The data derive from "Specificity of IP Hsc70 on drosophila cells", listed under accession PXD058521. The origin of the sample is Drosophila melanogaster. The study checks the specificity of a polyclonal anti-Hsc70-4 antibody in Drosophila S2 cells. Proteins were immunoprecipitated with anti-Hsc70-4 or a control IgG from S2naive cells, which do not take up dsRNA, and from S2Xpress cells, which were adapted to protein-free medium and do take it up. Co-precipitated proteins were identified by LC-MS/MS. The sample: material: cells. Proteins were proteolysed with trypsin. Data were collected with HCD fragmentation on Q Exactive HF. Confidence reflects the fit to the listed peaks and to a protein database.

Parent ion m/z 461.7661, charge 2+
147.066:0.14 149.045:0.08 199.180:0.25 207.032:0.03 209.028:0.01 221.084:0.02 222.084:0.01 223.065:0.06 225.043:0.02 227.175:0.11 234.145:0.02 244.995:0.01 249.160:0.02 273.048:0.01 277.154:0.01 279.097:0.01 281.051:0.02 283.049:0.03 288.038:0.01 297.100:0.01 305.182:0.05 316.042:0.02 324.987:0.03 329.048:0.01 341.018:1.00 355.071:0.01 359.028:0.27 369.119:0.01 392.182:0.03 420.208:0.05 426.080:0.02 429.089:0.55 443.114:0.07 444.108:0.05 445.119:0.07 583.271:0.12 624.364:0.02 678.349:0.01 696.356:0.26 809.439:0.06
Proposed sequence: LIIYGSEK
Est. probability: 0.98
Modifications: none
Chemical formula: C43H71N9O13
Explained intensity: 24%
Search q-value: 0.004
From protein: Cellular retinaldehyde binding protein (Cralbp, Q9VRP8)
Position in protein: 229-236
Species: Drosophila melanogaster
Order taken from the database: G5-K8
Labelled peaks: 420.208 y4; 583.271 y5; 696.356 y6; 809.439 y7; 227.175 b2; 678.349 y6-H2O; 199.180 a2